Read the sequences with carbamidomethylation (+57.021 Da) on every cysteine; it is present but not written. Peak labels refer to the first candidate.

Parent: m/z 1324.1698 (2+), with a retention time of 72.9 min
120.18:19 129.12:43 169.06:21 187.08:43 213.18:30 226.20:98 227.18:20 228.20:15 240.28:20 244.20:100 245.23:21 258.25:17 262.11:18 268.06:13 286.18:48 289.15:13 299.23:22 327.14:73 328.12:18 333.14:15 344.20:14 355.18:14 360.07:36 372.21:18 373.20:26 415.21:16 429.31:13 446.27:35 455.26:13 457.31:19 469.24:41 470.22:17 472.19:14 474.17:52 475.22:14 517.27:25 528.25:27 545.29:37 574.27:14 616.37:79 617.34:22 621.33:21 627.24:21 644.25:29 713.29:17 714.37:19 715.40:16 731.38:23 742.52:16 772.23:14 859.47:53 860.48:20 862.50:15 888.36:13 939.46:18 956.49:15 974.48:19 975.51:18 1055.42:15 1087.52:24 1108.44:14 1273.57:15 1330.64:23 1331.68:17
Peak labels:
  244.20 y2
  372.21 y3
  469.24 y4
  616.37 y5
  731.38 y6
  859.47 y7
  974.48 y8
  1087.52 y9
  1330.64 y11
  187.08 b2
  286.18 b3
  129.12 y1-H2O
  226.20 y2-H2O
  355.18 y3-NH3
  714.37 y6-NH3
  956.49 y8-H2O
  169.06 b2-H2O
  268.06 b3-H2O
  415.21 b4-H2O
  627.24 b6-H2O
  888.36 b8-H2O
  258.25 a3
  120.18 imm(F)
  470.22 y4 isotope
  617.34 y5 isotope
  860.48 y7 isotope
  1331.68 y11 isotope
Putative peptide: EGVFPDNFAVQINELDKDFPKPK - very high
Modifications: none
Chemical formula: C122H183N29O37
Calculated mass: 2646.3330 Da
Precursor error: -3.0 ppm
Share of listed intensity explained: 51%
Backbone bonds with an ion: 11 of 22
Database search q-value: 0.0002
Species: Homo sapiens
Measured neutral mass: 2646.325 Da
Order not fixed by the main ion series: E1-G2, F4-I12, N13-E14, P22-K23

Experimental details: Taxonomy: Homo sapiens. Sample conditions: run type: fraction series; strain: HCCLM3; material: cultured cells; health: hepatocellular carcinoma; medium: DMEM with 10% fetal bovine serum; extract: whole-cell lysate tryptic peptides, high-pH reversed-phase fractionated; fraction: 5. The digestion used trypsin. Mass spectrometer: Q Exactive HF. Fragmentation method: HCD. MS2 resolution: low (0.5 m/z tolerance).